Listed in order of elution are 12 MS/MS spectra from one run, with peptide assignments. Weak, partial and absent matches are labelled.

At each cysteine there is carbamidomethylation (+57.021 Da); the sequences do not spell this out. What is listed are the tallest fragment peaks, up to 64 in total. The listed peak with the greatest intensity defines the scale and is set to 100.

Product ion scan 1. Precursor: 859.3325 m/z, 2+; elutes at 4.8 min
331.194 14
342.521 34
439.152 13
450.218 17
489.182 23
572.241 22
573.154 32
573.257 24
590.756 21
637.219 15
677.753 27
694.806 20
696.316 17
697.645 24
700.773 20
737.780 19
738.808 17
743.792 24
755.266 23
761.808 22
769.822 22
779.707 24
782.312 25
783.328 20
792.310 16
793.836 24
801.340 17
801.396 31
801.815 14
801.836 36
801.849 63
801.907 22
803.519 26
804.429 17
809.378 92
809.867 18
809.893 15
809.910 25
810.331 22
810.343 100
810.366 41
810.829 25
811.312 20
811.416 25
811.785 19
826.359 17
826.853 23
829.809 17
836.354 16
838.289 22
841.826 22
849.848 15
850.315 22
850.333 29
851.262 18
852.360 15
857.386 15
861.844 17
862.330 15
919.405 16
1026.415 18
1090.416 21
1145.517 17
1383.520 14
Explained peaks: 810.343 = p-H3PO4^2 | 573.154 = b6 | 850.333 = p-H2O^2 | 573.257 = y11^2 | 743.792 = y14^2 | 572.241 = b7-H3PO4 | 694.806 = y14-H3PO4^2 | 1145.517 = y11 | 450.218 = y4 | 919.405 = y9
Possible identities:
* GSSSSS(ph)PEHSASSDSTK, probability 45%
* GSSS(ph)SSPEHSASSDSTK, probability 20%
* GSSSS(ph)SPEHSASSDSTK, probability 20%

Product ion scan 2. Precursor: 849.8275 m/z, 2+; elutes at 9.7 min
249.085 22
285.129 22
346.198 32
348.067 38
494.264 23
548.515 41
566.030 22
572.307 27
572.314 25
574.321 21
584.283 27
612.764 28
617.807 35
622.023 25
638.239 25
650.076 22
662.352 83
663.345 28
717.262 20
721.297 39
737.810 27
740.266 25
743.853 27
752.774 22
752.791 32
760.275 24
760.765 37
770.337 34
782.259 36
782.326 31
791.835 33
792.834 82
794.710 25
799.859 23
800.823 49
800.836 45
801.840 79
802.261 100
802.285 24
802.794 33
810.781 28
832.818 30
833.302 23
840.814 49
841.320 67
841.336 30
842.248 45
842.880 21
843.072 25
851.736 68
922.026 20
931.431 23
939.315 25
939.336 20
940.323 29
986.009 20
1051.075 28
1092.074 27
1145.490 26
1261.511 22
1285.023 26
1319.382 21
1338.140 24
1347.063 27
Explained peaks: 662.352 = y6 | 841.320 = p-NH3^2 | 840.814 = p-H2O^2 | 800.836 = p-H3PO4^2 | 940.323 = b9-H3PO4+i | 1145.490 = y11 | 939.315 = b9-H3PO4
Possible identities:
* RDS(ph)DAGSST(ph)PTTSTR, probability 35%
* RDS(ph)DAGSS(ph)TPTTSTR, probability 10%
* RDS(ph)DAGS(ph)STPTTSTR, probability 5%

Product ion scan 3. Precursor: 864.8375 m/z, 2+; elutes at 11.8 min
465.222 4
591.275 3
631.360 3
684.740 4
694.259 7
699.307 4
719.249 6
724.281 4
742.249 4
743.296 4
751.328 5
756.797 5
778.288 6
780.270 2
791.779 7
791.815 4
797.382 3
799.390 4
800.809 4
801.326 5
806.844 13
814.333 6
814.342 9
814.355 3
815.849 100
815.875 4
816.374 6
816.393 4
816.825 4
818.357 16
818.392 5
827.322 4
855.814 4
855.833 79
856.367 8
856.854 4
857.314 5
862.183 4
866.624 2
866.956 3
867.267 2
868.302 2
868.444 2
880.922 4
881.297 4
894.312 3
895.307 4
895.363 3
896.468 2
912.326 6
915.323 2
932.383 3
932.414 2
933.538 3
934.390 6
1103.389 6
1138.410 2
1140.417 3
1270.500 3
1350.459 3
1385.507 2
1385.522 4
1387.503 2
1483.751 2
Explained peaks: 815.849 = p-H3PO4^2 | 855.833 = p-H2O^2 | 791.779 = b13^2 | 814.333 = b7-H3PO4 | 912.326 = b7 | 756.797 = y12^2 | 751.328 = y13-H3PO4^2 | 742.249 = b12^2 | 699.307 = b6-H3PO4 | 684.740 = b11^2 | 894.312 = b7-H2O | 932.383 = y8 | 1350.459 = b11-H2O | 1270.500 = b11-H3PO4 | 1138.410 = b9 | 780.270 = b6-NH3 | 1385.507 = b12-H3PO4
Possible identities:
* ESRQES(ph)DPEDDDVK, probability 90%
* ES(ph)RQESDPEDDDVK, probability 5%
Formula: C64H102N19O35P; Bonds covered: 7 of 13; Order not shown by the fragments: E1-S2, R3-S6, P8-E9

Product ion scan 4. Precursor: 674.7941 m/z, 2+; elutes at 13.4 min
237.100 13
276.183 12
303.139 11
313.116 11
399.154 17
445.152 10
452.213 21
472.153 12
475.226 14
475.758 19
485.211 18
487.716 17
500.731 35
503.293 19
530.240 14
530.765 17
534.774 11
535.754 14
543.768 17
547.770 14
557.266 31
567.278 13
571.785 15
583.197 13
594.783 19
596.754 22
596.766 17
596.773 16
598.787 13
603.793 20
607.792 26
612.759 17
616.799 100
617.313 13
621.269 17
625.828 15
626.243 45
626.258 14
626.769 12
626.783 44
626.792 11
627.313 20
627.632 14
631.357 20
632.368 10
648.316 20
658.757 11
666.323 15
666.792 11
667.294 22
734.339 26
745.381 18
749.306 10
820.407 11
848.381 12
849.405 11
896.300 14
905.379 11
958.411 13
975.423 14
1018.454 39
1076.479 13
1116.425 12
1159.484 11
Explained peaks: 1018.454 = b11-H3PO4 | 734.339 = b8 | 475.226 = b10^2 | 848.381 = b9 | 1116.425 = b11
Possible identities:
* RGSATSSSNTS(ph)LT, probability 55%
* RGSATSSSNT(ph)SLT, probability 30%

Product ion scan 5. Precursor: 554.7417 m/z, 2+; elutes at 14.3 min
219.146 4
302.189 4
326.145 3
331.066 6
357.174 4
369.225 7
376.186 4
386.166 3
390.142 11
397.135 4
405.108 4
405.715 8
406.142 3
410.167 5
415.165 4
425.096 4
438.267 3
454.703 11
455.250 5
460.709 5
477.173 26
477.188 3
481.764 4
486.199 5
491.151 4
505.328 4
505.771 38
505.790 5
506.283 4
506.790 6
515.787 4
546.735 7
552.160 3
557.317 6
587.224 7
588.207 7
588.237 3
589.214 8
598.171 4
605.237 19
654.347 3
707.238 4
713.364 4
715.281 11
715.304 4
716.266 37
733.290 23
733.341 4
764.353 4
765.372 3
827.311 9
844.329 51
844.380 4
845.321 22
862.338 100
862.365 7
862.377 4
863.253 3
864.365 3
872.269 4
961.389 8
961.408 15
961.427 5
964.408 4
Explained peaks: 862.338 = y6 | 844.329 = y6-H2O | 716.266 = y5-NH3 | 477.173 = y3 | 733.290 = y5 | 605.237 = y4 | 961.408 = y7 | 390.142 = y2 | 715.281 = y5-H2O | 587.224 = y4-H2O | 588.207 = y4-NH3 | 331.066 = internal SY(ph) | 376.186 = b3 | 219.146 = a2 | 357.174 = internal VEQ | 386.166 = internal EQQ
Possible identities:
* FVEQQSY(ph)K, probability 99%
Formula: C47H70N11O18P; Bonds covered: 6 of 7; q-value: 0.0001; Order not shown by the fragments: Y7-K8

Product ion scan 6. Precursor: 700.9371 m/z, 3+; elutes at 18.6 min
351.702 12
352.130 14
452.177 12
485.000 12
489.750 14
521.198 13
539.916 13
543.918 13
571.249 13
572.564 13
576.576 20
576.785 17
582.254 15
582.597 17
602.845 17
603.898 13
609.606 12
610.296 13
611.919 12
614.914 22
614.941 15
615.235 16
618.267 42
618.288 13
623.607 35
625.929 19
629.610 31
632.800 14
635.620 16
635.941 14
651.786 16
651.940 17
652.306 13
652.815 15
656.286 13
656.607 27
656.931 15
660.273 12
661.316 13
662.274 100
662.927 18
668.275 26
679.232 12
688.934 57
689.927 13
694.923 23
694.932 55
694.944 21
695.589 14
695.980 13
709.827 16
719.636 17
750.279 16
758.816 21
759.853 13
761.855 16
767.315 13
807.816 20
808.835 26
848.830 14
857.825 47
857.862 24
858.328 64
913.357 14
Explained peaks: 858.328 = b15-H3PO4^2 | 694.932 = p-H2O^3 | 857.825 = y14^2 | 668.275 = p-H3PO4^3 | 808.835 = y14-H3PO4^2 | 758.816 = y13-NH3^2 | 489.750 = y8^2 | 848.830 = y14-H2O^2 | 913.357 = y15-NH3^2 | 610.296 = y11-H3PO4^2 | 767.315 = y13^2
Possible identities:
* EEQT(ph)DTS(ph)DGESVTHHIR, probability 30%
* EEQTDT(ph)S(ph)DGESVTHHIR, probability 20%
* EEQT(ph)DTSDGES(ph)VTHHIR, probability 10%
* EEQTDT(ph)SDGES(ph)VTHHIR, probability 10%

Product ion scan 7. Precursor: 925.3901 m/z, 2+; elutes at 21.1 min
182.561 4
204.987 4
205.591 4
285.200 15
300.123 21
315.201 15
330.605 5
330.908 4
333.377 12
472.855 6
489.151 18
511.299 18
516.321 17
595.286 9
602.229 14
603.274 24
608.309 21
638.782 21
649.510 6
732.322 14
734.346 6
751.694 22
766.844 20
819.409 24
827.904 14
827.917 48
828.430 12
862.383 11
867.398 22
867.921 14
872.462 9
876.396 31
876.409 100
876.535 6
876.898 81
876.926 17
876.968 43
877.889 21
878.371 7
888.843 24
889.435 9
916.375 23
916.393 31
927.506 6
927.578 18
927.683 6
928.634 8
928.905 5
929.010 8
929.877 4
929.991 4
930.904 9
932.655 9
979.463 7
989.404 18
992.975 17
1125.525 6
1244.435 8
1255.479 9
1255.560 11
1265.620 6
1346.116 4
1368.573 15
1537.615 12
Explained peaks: 876.409 = p-H3PO4^2 | 916.393 = p-H2O^2 | 511.299 = b4 | 315.201 = y3 | 1368.573 = b11 | 285.200 = b2 | 595.286 = y5 | 1255.479 = b10
Possible identities:
* KRPEPSSDY(ph)DLS(ph)PAK, probability 80%
* KRPEPSS(ph)DYDLS(ph)PAK, probability 5%

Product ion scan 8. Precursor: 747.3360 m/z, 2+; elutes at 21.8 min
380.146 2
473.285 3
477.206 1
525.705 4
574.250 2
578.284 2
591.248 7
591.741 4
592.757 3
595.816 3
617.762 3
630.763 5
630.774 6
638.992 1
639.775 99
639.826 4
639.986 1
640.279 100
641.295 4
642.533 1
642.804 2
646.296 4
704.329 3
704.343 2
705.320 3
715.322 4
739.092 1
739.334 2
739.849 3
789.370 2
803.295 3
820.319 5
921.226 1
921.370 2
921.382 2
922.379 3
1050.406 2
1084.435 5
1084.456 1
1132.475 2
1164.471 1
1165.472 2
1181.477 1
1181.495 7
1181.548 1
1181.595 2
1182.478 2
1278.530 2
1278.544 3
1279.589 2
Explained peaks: 640.279 = y10^2+i | 639.775 = y10^2 | 1181.495 = y9 | 591.248 = y9^2 | 630.774 = y10-H2O^2 | 1084.435 = y8 | 820.319 = y6 | 1278.544 = y10 | 803.295 = y6-NH3 | 574.250 = internal PPYTD | 789.370 = b7 | 921.370 = y7 | 380.146 = internal YTD | 1164.471 = y9-NH3
Possible identities:
* SKPPYTDY(ph)VSTR, probability 99%
Formula: C63H97N16O24P; Bonds covered: 6 of 11; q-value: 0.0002; Order not shown by the fragments: S1-K2, Y8-R12

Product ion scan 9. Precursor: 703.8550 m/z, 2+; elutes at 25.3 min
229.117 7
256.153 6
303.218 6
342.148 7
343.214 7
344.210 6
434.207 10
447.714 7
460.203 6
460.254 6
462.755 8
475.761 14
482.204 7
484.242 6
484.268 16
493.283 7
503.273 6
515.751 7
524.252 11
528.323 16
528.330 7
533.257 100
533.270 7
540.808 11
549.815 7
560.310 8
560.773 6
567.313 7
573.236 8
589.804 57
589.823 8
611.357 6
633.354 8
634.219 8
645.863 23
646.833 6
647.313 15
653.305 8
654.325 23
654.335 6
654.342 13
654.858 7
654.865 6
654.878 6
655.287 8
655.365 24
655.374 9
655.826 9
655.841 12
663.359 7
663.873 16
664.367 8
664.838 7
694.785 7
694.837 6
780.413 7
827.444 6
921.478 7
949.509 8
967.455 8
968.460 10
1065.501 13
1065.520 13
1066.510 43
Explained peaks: 533.257 = y9^2 | 589.804 = y10^2 | 484.268 = y9-H3PO4^2 | 528.323 = y4 | 647.313 = y11^2 | 1065.501 = y9 | 540.808 = y10-H3PO4^2 | 524.252 = y9-H2O^2 | 968.460 = y8 | 434.207 = y7^2 | 229.117 = b2 | 611.357 = y5-H3PO4 | 303.218 = y2 | 654.865 = p-H3PO4^2 | 694.837 = p-H2O^2
Possible identities:
* LDIPTGTT(ph)PQRK, probability 90%
* LDIPTGT(ph)TPQRK, probability 5%
Formula: C57H100N17O22P; Bonds covered: 7 of 11; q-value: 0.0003; Order not shown by the fragments: G6-T8, P9-Q10, R11-K12

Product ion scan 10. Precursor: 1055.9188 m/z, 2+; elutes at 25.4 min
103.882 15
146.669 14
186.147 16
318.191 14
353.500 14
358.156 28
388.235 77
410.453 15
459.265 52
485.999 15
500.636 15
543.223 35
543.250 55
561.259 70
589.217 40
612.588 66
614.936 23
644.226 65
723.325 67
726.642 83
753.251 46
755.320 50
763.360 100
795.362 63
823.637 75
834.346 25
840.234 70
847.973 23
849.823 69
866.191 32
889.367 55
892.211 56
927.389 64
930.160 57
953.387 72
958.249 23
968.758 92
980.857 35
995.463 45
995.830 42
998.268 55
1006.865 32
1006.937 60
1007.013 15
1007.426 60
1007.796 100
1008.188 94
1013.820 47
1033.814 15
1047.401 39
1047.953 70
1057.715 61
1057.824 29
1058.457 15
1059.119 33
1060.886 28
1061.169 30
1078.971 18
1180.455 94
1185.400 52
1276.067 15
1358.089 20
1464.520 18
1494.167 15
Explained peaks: 388.235 = y4 | 1006.937 = p-H3PO4^2 | 543.250 = b6 | 459.265 = y5 | 1047.401 = p-NH3^2 | 358.156 = b3
Possible identities:
* EEVGAGY(ph)NSEDEYEAAAAR, probability 40%
* EEVGAGYNSEDEY(ph)EAAAAR, probability 15%

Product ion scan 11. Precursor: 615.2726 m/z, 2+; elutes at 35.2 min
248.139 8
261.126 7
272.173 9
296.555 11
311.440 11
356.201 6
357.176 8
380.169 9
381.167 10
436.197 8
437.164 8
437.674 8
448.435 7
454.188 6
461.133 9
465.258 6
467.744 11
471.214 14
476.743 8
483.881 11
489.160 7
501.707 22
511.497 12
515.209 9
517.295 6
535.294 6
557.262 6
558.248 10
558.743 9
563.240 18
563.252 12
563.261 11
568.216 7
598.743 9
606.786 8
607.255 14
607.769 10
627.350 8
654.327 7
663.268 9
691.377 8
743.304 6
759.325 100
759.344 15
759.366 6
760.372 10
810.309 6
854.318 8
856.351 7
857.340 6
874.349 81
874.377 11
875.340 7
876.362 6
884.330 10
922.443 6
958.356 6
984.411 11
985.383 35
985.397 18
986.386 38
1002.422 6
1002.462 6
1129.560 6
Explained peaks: 759.325 = y5 | 874.349 = y6 | 986.386 = y7-NH3+i | 985.383 = y7-NH3 | 501.707 = y7^2 | 471.214 = b4 | 984.411 = y7-H2O | 558.248 = y8^2 | 515.209 = y3 | 272.173 = y2 | 380.169 = y5^2 | 437.674 = y6^2 | 357.176 = internal LQD | 856.351 = y6-H2O | 958.356 = b7 | 454.188 = b4-NH3 | 1002.422 = y7 | 857.340 = y6-NH3
Possible identities:
* NLQDPFY(ph)PR, probability 99%
Formula: C53H77N14O18P; Bonds covered: 6 of 8; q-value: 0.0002; Order not shown by the fragments: P5-F6, P8-R9

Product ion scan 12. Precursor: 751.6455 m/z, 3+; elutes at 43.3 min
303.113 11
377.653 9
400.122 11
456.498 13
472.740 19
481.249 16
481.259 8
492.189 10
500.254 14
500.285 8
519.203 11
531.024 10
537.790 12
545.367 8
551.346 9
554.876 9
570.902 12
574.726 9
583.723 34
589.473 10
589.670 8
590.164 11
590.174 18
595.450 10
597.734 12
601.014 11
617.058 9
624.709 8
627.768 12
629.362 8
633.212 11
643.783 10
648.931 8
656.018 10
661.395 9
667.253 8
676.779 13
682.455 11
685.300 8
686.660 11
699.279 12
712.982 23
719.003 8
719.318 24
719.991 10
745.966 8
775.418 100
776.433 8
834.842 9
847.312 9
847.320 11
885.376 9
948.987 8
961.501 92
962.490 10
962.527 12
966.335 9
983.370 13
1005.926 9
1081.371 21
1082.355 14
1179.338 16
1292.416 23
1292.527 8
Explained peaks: 775.418 = y7 | 961.501 = y8 | 1292.416 = b11 | 1081.371 = b10-H3PO4 | 472.740 = y8-NH3^2 | 590.174 = b10^2 | 481.249 = y8^2 | 1179.338 = b10 | 500.254 = b5 | 597.734 = b11-H3PO4^2 | 537.790 = y9^2 | 966.335 = b9-H3PO4 | 667.253 = b6 | 745.966 = p-NH3^3 | 545.367 = y5
Possible identities:
* RGTGQS(ph)DDS(ph)DIWDDTALIK, probability 85%
Formula: C87H139N25O41P2; Bonds covered: 6 of 18; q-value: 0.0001; Order not shown by the fragments: R1-Q5, D7-D10, T15-K19

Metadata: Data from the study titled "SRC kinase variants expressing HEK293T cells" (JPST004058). Sample source (organism): Homo sapiens. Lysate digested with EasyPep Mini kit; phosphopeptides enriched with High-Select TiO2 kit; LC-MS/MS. Conditions of this sample: strain: HEK293T; material: cell lysate; extract: TiO2 phosphopeptide enrichment. Proteolytic enzyme: trypsin.